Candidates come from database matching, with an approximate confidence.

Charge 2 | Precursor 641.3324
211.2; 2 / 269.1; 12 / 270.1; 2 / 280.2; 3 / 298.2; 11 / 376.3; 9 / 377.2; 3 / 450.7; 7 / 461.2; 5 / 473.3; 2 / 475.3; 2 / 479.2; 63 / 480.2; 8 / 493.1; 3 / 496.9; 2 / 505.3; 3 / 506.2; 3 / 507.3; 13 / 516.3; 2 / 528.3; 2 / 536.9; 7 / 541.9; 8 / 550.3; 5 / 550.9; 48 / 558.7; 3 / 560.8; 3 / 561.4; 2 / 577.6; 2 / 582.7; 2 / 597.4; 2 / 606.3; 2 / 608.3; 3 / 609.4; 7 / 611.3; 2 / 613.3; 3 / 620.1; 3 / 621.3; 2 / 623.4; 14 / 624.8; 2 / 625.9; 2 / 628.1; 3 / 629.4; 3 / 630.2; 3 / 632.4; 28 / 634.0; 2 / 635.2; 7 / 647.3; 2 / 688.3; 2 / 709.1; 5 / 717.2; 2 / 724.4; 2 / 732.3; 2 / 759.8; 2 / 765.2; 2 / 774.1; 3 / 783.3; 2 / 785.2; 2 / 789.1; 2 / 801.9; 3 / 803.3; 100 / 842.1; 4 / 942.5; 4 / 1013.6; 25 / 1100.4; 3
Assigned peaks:
| m/z | ion |
|---|---|
| 803.3 | b5 |
| 479.2 | y4 |
| 632.4 | parent-H2O 2+ |
| 1013.6 | b7 |
| 269.1 | y2 |
| 480.2 | y4 M+1 |
| 635.2 | b3 |
| 550.3 | y5 |
| 461.2 | y4-H2O |
| 629.4 | y6-H2O |
| 1100.4 | b8 |
| 506.2 | b2 |
| 377.2 | b1 |
Sequence: [TMT6plex]-FEEPAPLSY
Match probability: 99%
Calculated mass: 1280.6492 Da
Precursor error: +0.8 ppm
Bonds covered: 7 of 8
Observed mass: 1280.650 Da
Order taken from the database: P6-L7

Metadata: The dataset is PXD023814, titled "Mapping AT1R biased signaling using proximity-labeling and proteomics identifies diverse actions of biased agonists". Species of origin: Homo sapiens. Sample details: material: cells (streptavidin-enriched proximity-labeled proteins); genotype: doxycycline-inducible AT1R-APEX overexpression; extract: biotin-streptavidin enrichment; method: TMT multiplexed labeling, Orbitrap. Enzyme: trypsin. The peptide ions were fragmented by CID. MS2 resolution: low (0.5 m/z tolerance).